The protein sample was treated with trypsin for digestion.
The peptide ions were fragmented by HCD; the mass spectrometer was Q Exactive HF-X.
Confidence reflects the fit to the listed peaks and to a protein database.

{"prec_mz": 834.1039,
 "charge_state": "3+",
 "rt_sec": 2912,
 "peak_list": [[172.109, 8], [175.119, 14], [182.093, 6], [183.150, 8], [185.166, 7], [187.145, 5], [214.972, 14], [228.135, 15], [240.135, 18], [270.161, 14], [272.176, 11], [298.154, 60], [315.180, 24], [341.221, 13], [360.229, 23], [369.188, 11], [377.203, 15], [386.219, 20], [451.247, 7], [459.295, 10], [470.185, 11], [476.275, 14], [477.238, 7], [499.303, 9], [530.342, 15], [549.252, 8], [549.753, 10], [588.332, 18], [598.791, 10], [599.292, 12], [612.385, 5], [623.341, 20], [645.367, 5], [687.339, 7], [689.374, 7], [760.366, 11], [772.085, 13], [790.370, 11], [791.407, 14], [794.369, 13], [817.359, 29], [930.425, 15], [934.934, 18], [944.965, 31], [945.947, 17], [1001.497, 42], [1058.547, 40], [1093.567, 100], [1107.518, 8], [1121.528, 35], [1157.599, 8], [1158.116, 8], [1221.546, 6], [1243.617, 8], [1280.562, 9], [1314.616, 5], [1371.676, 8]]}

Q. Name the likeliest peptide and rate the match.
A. WKALIEMEKQQQDQVDRNIK
How sure: 0.99
Could also be: none in contention

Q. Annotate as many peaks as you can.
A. 298.15 b2-17 | 315.18 b2 | 369.19 b3-17 | 386.22 b3 | 499.30 b4 | 530.34 y4 | 612.39 b5 | 645.37 y5 | 944.97 y15^2 | 1001.50 b8 | 1093.57 y18^2 | 1157.60 y19^2 | 1243.62 y10 | 1371.68 y11

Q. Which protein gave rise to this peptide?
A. Non-POU domain-containing octamer-binding protein (Nono, Q99K48), residues 273 to 292.